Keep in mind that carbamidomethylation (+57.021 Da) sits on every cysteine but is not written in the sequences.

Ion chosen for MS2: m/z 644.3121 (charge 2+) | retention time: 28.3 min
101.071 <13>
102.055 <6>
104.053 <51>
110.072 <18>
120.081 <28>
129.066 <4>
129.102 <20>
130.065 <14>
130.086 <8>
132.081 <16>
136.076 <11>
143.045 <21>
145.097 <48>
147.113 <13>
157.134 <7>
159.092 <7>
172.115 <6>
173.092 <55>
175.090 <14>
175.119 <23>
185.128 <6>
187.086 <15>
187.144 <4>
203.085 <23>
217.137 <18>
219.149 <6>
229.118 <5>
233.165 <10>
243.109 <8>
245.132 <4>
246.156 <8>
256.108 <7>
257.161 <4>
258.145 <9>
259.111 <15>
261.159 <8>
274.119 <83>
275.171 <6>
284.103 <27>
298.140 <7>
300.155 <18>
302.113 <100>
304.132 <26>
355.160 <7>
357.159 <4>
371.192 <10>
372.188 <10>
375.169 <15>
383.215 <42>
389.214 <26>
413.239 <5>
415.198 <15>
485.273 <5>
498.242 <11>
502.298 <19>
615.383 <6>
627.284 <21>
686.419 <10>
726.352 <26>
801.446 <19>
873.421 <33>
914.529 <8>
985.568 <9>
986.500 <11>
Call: DWLFVEDHAR - very strong
Monoisotopic mass: 1286.6044 Da; Error: +4.1 ppm; Bonds covered: 8 of 9; Precursor neutral mass: 1286.610 Da; Residues whose order the peaks leave open: D1-W2
Peak identities:
102.055 → E immonium
110.072 → H immonium
120.081 → F immonium
159.092 → W immonium
175.119 → y1
229.118 → internal VE
233.165 → internal LF-CO
246.156 → y2
261.159 → internal LF
274.119 → a2
284.103 → b2-H2O
302.113 → b2
383.215 → y3
415.198 → b3
498.242 → y4
627.284 → y5
726.352 → y6
873.421 → y7
986.500 → y8
Probably co-isolated: TAMAIDAIINQK (2+), giving y1 147.113, b2 173.092, y2 275.171, b3 304.132, b4 375.169, y3 389.214, y4 502.298, y5 615.383, y6 686.419, y7 801.446, y8 914.529, y9 985.568

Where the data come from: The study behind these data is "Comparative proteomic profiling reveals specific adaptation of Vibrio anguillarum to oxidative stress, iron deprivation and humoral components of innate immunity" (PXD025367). Sample source (organism): Vibrio anguillarum. Enzymatic digestion was performed using trypsin. These are HCD spectra acquired on Q Exactive.